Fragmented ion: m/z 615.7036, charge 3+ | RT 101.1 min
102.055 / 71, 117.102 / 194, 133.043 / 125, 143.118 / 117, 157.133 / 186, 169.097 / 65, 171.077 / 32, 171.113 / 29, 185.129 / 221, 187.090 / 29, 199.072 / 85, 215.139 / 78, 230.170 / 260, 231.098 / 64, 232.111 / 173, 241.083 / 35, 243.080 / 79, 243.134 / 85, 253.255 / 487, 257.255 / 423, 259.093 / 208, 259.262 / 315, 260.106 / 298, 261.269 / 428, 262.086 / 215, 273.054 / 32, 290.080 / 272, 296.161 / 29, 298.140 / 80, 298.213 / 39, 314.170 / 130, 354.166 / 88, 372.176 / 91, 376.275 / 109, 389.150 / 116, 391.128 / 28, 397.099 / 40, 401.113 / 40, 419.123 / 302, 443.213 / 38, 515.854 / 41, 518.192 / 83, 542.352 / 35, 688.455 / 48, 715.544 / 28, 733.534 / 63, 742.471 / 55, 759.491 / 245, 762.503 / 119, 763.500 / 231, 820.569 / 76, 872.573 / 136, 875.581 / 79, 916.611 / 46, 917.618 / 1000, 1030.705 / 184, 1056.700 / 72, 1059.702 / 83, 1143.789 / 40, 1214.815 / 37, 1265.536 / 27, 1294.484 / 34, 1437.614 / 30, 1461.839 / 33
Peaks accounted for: y1 +K(+229.16) (376.275), y2 +K(+229.16) (733.534), y3 +S (820.569), y4 +P (917.618), y5 +L (1030.705), y5++ (515.854), y6 +I (1143.789), y7 +A (1214.815), b2 +VC(+57.02) (260.106), b3 +E (389.150), b4 +E (518.192), a2 (232.111), internal EIA-H2O (296.161), internal IAI (298.213), internal EIA (314.170), internal EEI-H2O (354.166), internal EEI (372.176), internal C(+57.02)EE-H2O (401.113), internal C(+57.02)EE (419.123), internal EEIA (443.213), internal PSK(+229.16) (542.352), immonium E (102.055), immonium C(cam) (133.043), cleaved tag (230.170)
Sequence: VC(+57.02)EEIAILPSK(+229.16)K(+229.16)
Assignment confidence: firm, 99%
Modified residues: carbamidomethylation on C2, a TMT 6/10/11-plex tag on K11 and a TMT 6/10/11-plex tag on K12
Chemical formula: C77[13C]8H147N17[15N]2O23S
Calculated mass: 1844.0847 Da
Explained intensity: 41%
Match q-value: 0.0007
Protein: Small ribosomal subunit protein eS17 (MGAL_10B054150, A0A8B6CSI5)
Protein's organism: Mytilus galloprovincialis
Observed mass: 1844.089 Da

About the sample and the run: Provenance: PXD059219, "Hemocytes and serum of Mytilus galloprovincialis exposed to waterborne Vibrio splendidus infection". This one is from Mytilus galloprovincialis. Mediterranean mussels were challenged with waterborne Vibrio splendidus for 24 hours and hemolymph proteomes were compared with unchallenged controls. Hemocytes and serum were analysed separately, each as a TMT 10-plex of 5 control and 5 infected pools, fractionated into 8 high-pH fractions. Sample conditions: run type: fraction series; material: hemocytes; tmt mix: 5 control and 5 Vibrio splendidus infected pools; fraction: high pH fraction 5. The enzyme used for digestion was trypsin. Measurements were performed with LTQ Orbitrap Elite as the instrument.